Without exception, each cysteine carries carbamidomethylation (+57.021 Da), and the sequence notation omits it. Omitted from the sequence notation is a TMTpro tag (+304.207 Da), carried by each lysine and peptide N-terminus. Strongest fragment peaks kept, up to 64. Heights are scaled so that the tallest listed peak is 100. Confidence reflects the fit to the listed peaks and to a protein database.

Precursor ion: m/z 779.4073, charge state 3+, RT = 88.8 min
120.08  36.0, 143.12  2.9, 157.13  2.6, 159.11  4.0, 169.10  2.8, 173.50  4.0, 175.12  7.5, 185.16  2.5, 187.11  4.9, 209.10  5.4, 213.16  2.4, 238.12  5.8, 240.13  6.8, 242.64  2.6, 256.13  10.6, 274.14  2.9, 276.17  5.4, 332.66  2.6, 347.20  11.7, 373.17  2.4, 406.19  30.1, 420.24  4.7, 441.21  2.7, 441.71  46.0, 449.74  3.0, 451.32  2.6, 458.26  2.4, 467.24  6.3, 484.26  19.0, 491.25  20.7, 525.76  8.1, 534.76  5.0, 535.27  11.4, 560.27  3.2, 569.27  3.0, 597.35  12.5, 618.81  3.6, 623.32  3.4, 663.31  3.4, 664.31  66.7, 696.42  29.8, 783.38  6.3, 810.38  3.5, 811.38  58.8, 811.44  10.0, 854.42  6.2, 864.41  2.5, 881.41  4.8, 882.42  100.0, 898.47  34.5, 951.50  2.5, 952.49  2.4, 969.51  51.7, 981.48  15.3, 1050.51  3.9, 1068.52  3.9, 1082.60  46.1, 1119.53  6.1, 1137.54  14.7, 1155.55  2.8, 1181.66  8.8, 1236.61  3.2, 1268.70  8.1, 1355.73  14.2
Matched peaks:
- 175.12: y1 +R
- 276.17: y2 +T
- 347.20: y3 +A
- 484.26: y4 +H
- 242.64: y4++
- 597.35: y5 +I
- 696.42: y6 +V
- 811.44: y7 +D
- 898.47: y8 +S
- 449.74: y8++
- 969.51: y9 +A
- 1082.60: y10 +L
- 1181.66: y11 +V
- 1268.70: y12 +S
- 1355.73: y13 +S
- 420.24: b1 +D
- 535.27: b2 +D
- 664.31: b3 +E
- 811.38: b4 +F
- 882.42: b5 +A
- 981.48: b6 +V
- 1068.52: b7 +S
- 1155.55: b8 +S
- 467.24: y4-NH3
- 951.50: y9-H2O
- 952.49: y9-NH3
- 864.41: b5-H2O
- 1050.51: b7-H2O
- 1137.54: b8-H2O
- 1236.61: b9-H2O
- 783.38: a4
- 854.42: a5
- 159.11: int. VS-CO
- 169.10: int. VS-H2O
- 185.16: int. VL-CO
- 187.11: int. VS
- 209.10: int. HA
- 213.16: int. VL
- 256.13: int. VSS-H2O
- 274.14: int. VSS
- 373.17: int. ASDV
- 120.08: Imm-F
Proposed sequence: DDEFAVSSVLASDVIHATR
Posterior probability: 0.99
Not ruled out: none
Chemical formula: C95[13C]7H163N25[15N]2O35; Precursor mass error: +0.9 ppm; Explained intensity: 79%; Bonds covered: 18 of 18; From protein: Serine/threonine-protein kinase MRCK beta (Cdc42bpb, Q7TT49); Protein positions: 1152-1170; Taxon: Rattus norvegicus; Neutral mass: 2335.200 Da; Order not fixed by the main ion series: none

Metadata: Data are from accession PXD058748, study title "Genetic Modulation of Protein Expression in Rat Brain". Sampled organism(s): Rattus norvegicus. Digestion of the proteins employed trypsin. For these measurements the instrument was Orbitrap Fusion and fragmentation was done by HCD.